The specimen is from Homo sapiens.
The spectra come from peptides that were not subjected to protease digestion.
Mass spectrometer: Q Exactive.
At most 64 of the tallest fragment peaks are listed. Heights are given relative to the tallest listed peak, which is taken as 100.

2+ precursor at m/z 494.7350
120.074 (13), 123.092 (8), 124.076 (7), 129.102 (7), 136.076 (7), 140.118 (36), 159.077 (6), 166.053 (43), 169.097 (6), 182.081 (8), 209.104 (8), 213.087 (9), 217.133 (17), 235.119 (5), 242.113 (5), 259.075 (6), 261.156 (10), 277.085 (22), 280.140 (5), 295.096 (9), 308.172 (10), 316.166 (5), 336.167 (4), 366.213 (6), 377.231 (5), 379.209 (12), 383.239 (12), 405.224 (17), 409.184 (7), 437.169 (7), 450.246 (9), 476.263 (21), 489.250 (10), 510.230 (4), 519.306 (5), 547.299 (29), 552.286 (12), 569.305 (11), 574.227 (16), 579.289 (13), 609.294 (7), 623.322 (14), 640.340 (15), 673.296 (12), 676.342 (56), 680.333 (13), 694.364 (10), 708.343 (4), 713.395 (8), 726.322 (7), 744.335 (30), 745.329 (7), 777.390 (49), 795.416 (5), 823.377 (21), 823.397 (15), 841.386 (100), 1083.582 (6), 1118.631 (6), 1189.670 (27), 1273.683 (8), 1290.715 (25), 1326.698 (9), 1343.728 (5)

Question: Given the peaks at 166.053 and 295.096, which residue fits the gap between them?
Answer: The gap equals 129.043 and corresponds to glutamate (E), which has a residue mass of 129.043.

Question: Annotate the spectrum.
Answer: 841.386 y8, 777.390 y8-CH4SO, 166.053 y1, 744.335 y7, 547.299 PAVHAA internal, 277.085 y2-H2O, 823.377 y8-H2O, 476.263 PAVHA internal, 217.133 a2, 405.224 PAVH internal, 574.227 y5, 623.322 b6, 680.333 y7-CH4SO, 379.209 AVHA internal, 673.296 y6, 552.286 b5, 694.364 b7, 308.172 AVH internal, 295.096 y2, 726.322 y7-H2O, 409.184 HAAE internal, 609.294 y6-CH4SO, 437.169 y4, 280.140 HAA internal, 316.166 b3, 510.230 y5-CH4SO

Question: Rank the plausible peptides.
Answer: FPAVHAAEM[Oxidation]
Match confidence: confident

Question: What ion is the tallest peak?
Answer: m/z 841.386 is assigned as y8, that is, the last 8 residues (PAVHAAEM), charge 1+.